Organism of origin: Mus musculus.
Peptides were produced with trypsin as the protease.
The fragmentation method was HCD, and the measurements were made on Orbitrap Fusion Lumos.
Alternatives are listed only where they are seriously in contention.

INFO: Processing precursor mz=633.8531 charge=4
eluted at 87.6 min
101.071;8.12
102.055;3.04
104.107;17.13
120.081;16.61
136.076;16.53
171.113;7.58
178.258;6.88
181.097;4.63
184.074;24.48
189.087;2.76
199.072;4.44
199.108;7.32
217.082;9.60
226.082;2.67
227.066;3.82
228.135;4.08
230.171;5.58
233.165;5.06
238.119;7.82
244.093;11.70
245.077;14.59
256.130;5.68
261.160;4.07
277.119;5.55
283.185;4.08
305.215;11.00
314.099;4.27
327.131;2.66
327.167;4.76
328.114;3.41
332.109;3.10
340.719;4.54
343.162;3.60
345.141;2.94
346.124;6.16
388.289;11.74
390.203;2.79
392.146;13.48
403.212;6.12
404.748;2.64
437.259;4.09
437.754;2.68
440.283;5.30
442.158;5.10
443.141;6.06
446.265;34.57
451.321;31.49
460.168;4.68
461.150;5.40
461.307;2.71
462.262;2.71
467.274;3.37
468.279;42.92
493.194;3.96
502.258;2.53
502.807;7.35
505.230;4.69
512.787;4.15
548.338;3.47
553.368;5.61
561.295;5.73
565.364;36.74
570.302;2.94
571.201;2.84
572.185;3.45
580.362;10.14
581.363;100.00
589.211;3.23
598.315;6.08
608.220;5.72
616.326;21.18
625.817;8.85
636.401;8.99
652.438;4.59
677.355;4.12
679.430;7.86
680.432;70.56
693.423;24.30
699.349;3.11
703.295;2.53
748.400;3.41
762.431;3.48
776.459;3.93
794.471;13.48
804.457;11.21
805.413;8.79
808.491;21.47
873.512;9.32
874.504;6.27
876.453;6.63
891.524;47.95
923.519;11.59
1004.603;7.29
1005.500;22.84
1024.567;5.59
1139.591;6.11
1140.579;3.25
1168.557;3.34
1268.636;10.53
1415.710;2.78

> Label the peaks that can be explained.
m/z 101.071: immonium Q
m/z 102.055: immonium E
m/z 120.081: immonium F
m/z 136.076: immonium Y
m/z 171.113: internal PT-CO
m/z 181.097: internal PT-H2O
m/z 189.087: internal DT-CO
m/z 199.072: internal DT-H2O
m/z 199.108: internal PT
m/z 217.082: internal DT
m/z 227.066: internal DE-H2O
m/z 228.135: internal VQ
m/z 233.165: internal FI-CO
m/z 238.119: internal PTG-H2O
m/z 244.093: internal QD
m/z 245.077: internal DE
m/z 256.130: internal PTG
m/z 261.160: internal FI
m/z 277.119: internal EF
m/z 283.185: y2++
m/z 305.215: cleaved tag
m/z 314.099: internal DTD-H2O
m/z 327.131: internal QDT-H2O
m/z 327.167: internal PTGA
m/z 328.114: internal TDE-H2O
m/z 332.109: internal DTD
m/z 343.162: internal VQD
m/z 345.141: internal QDT
m/z 346.124: internal TDE
m/z 390.203: internal EFI
m/z 392.146: internal DEF
m/z 437.259: y6-H2O++
m/z 437.754: y6-NH3++
m/z 440.283: a1
m/z 446.265: y6++
m/z 451.321: y1
m/z 460.168: internal QDTD
m/z 461.150: internal DTDE
m/z 468.279: b1
m/z 493.194: internal TDEF
m/z 502.807: y7++
m/z 505.230: internal DEFI
m/z 548.338: y2-NH3
m/z 553.368: a2
m/z 565.364: y2
m/z 581.363: b2
m/z 636.401: y3
m/z 652.438: a3
m/z 680.432: b3
m/z 693.423: y4
m/z 776.459: y5-H2O
m/z 794.471: y5
m/z 808.491: b4
m/z 873.512: y6-H2O
m/z 874.504: y6-NH3
m/z 891.524: y6
m/z 923.519: b5
m/z 1004.603: y7
m/z 1024.567: b6
m/z 1139.591: b7
m/z 1268.636: b8
m/z 1415.710: b9

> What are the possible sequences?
{"(+304.21)-YLVQDTDEFILPTGANK(+304.21)": "firm"}

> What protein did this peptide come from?
Mitochondrial import inner membrane translocase subunit Tim23 (Timm23, Q9WTQ8), residues 52 to 68.

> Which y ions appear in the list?
y1, y2, y3, y4, y5, y6 and y7.